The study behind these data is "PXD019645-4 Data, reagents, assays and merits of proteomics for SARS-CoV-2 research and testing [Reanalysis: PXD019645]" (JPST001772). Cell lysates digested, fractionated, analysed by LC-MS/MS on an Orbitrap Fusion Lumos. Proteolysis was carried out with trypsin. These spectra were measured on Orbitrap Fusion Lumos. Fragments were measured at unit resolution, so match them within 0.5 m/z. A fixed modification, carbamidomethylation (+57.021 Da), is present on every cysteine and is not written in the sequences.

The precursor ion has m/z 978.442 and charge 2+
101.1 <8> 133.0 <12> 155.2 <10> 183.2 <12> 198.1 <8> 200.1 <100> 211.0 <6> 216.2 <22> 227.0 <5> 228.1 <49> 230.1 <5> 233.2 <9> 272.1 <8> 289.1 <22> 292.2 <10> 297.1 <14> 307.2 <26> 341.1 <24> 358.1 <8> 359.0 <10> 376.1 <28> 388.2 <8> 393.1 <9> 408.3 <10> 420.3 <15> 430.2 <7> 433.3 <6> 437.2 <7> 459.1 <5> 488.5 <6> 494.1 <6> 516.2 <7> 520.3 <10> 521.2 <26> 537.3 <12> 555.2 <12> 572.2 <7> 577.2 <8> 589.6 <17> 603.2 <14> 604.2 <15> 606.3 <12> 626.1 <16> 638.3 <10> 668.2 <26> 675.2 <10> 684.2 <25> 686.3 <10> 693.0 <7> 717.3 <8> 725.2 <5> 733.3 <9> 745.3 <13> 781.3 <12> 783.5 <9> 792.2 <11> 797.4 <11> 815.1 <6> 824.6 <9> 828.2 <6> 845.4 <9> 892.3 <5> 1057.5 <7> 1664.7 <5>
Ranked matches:
#1 NISQCMTPDQLM[+15.9949]TLCK, probable
Modifications: oxidation on M12
Calculated monoisotopic mass: 1954.8621 Da
Backbone bonds with an ion: 7 of 15
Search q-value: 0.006
Precursor neutral mass: 1954.869 Da
Stretches of unproven order: N1-I2, S3-C5, M6-Q10, C15-K16
Interpreted peaks: {"a2": 200.1, "b2-NH3": 211.0, "b2": 228.1, "y2-H2O": 289.1, "b3-H2O": 297.1, "y2": 307.2, "y3": 420.3, "y4": 521.2, "b5": 603.2, "y5": 668.2, "b6-NH3": 717.3, "y6": 781.3, "y7-NH3": 892.3}